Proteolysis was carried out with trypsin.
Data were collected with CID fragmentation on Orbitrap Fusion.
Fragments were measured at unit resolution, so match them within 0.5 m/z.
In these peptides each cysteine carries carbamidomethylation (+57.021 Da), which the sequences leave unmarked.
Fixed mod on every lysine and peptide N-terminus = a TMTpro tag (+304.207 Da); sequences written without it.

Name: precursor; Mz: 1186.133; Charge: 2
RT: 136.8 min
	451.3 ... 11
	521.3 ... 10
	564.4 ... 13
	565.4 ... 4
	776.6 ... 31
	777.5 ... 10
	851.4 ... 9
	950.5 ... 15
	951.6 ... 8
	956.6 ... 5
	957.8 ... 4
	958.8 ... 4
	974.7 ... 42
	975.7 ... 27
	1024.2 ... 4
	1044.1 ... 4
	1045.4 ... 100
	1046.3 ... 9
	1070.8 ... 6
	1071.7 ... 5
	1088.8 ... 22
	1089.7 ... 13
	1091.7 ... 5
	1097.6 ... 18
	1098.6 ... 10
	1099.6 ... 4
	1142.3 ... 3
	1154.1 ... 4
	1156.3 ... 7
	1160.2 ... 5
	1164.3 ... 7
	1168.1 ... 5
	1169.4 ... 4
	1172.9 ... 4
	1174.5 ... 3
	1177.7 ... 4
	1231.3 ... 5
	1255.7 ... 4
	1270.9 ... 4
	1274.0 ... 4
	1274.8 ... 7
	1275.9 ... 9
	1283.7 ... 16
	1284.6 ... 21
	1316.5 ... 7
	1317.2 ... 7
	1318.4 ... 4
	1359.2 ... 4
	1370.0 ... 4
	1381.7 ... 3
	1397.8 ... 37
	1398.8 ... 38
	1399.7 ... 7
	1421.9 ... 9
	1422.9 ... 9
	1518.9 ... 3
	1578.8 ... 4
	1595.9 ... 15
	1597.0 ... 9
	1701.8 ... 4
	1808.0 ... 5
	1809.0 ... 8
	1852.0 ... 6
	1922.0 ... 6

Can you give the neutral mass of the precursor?
2370.251 Da, the result of (m/z minus 1.00728) times 2.

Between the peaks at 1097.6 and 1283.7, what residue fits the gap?
Peak-to-peak difference 186.1; matches tryptophan (W), residue mass 186.1.

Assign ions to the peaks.
y1 (451.3) | y2 (564.4) | y4 (776.6) | y6 (974.7) | y7 (1088.8) | y8 (1274.8) | y9 (1421.9) | b2 (521.3) | b5 (851.4) | b6 (950.5) | b7 (1097.6) | b8 (1283.7) | b9 (1397.8) | b11 (1595.9) | b13 (1808.0) | y6-H2O (956.6) | y7-H2O (1070.8) | b11-NH3 (1578.8) | a8 (1255.7) | y2 isotope (565.4) | y4 isotope (777.5) | b6 isotope (951.6) | y6 isotope (975.7) | y7 isotope (1089.7) | b7 isotope (1098.6) | b9 isotope (1398.8) | y9 isotope (1422.9) | b11 isotope (1597.0)

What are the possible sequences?
TDNSEVFWNPTPDIK - 99%